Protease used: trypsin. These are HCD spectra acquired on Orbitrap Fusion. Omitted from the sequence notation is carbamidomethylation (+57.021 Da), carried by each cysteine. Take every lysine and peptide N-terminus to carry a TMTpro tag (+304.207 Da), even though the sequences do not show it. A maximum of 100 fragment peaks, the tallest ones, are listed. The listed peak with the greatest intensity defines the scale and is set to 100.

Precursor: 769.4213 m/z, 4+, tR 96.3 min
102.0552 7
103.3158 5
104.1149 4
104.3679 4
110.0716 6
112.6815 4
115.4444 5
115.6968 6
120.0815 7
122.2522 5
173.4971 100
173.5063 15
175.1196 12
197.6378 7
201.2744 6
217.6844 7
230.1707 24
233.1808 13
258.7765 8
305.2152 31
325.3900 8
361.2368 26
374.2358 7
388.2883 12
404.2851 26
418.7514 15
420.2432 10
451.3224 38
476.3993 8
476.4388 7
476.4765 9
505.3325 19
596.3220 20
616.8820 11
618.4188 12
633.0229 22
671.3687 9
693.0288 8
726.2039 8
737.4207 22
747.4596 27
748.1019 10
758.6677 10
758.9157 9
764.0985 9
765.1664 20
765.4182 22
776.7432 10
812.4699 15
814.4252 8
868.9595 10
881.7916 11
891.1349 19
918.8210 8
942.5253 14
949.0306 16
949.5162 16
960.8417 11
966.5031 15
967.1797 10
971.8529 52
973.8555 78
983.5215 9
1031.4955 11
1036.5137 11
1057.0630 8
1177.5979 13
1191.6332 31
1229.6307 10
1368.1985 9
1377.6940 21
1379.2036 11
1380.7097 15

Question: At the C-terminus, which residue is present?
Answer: It is lysine (K).

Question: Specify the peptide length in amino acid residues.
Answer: It has 18 residues.

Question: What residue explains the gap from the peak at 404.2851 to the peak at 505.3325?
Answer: The two peaks differ by 101.0474; this matches threonine (T), residue mass 101.0477.

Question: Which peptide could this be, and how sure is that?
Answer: VTLETNTDCLKPEEDRNK (firm, 99%)

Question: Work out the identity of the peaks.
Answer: y1 = 451.32; y3^2 = 361.24; y4^2 = 418.75; y7 = 1191.63; y7^2 = 596.32; y8^2 = 812.47; y10^2 = 949.03; y10^3 = 633.02; y11^3 = 671.37; y12^2 = 1057.06; y14^3 = 776.74; y17^3 = 891.13; b1 = 404.29; b2 = 505.33; b3 = 618.42; b4 = 747.46; b11^2 = 942.53; b15^2 = 1177.60; prec-NH3^4 = 765.17; E immonium = 102.06; whole tag = 305.22; prec-NH3^4 13C = 765.42

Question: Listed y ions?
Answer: y1, y3, y4, y7, y8, y10, y11, y12, y14 and y17.